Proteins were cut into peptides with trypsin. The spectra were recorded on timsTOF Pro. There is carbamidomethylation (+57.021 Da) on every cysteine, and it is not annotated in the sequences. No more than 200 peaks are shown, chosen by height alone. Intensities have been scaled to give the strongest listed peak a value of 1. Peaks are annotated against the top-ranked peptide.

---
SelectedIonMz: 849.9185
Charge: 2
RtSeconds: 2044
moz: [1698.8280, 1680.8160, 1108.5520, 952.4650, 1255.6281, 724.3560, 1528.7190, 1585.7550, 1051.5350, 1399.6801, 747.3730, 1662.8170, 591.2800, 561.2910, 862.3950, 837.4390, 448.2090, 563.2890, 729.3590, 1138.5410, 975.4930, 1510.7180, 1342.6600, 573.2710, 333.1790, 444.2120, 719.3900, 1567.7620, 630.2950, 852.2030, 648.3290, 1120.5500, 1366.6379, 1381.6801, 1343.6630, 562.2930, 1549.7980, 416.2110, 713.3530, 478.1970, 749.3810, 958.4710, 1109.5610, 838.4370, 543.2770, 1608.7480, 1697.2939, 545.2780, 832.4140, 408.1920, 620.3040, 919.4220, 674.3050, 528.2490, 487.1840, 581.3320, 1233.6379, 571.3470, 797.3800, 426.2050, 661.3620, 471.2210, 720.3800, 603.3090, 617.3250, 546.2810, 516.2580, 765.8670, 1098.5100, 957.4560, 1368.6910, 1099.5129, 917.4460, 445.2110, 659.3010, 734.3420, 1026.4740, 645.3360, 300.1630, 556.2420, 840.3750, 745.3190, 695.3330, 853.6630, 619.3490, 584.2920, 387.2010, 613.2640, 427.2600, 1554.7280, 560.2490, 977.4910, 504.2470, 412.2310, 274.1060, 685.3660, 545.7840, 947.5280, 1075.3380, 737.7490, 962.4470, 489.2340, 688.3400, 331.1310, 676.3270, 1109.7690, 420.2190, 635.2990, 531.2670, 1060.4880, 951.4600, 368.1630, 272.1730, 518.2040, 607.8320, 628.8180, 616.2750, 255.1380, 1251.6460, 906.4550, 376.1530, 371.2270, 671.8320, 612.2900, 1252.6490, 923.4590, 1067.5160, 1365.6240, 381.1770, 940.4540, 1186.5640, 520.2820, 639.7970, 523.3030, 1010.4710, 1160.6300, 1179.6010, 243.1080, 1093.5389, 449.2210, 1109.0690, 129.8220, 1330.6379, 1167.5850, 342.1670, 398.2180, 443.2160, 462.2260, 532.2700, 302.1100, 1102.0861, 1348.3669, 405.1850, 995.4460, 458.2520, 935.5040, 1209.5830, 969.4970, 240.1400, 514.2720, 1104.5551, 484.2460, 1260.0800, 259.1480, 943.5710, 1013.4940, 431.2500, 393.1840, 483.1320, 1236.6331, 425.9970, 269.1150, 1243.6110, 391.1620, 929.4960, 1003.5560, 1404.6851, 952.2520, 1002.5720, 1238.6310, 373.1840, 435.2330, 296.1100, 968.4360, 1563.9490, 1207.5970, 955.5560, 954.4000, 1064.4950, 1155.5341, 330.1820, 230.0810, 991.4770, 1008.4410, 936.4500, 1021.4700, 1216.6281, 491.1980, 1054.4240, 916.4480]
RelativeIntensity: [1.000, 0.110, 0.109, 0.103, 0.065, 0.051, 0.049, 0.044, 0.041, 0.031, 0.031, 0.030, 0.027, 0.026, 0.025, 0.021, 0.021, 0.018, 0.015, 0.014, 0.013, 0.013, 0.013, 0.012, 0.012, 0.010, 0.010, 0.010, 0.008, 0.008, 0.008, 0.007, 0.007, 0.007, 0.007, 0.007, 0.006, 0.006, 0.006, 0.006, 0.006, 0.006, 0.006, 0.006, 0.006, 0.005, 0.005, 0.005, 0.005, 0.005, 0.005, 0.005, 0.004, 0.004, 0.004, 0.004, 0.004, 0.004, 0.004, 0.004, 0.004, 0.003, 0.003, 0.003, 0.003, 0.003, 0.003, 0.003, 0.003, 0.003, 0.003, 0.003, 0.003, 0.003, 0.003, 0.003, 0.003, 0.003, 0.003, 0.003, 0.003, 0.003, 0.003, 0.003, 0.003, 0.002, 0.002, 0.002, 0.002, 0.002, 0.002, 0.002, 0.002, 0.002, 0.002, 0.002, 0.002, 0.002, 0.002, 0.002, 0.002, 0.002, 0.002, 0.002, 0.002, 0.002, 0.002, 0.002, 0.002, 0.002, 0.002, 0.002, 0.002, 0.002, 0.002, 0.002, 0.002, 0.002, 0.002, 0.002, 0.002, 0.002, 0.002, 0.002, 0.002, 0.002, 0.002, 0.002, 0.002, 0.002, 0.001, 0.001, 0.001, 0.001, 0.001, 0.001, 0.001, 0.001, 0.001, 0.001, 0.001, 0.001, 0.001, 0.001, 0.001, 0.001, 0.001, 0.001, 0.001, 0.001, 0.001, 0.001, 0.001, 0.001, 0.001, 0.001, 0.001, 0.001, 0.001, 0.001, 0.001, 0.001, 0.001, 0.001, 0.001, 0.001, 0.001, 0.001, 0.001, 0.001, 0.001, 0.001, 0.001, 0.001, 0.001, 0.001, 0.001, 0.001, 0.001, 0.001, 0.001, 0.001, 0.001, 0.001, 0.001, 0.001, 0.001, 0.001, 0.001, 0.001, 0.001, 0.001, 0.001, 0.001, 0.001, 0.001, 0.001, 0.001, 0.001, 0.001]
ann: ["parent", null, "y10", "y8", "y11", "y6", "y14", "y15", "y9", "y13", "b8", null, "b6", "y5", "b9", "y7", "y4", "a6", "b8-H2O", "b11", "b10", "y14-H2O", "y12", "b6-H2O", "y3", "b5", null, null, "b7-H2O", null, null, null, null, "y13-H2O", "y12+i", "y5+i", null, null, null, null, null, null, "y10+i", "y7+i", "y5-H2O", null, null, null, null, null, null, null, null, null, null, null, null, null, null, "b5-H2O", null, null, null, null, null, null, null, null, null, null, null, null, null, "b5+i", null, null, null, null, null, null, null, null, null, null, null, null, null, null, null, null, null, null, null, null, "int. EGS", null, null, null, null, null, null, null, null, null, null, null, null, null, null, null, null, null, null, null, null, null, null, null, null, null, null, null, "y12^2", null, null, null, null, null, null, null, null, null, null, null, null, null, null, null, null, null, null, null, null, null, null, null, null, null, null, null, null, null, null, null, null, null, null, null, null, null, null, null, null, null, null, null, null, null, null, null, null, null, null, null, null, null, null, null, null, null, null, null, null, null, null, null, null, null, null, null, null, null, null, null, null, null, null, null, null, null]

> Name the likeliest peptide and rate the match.
LGEGSFGVDLYLDGEK
How sure: confident

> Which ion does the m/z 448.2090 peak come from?
m/z 448.2090, ion y4, the last 4 residues (DGEK), charge 1+.

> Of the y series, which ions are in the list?
y3, y4, y5, y6, y7, y8, y9, y10, y11, y12, y13, y14 and y15.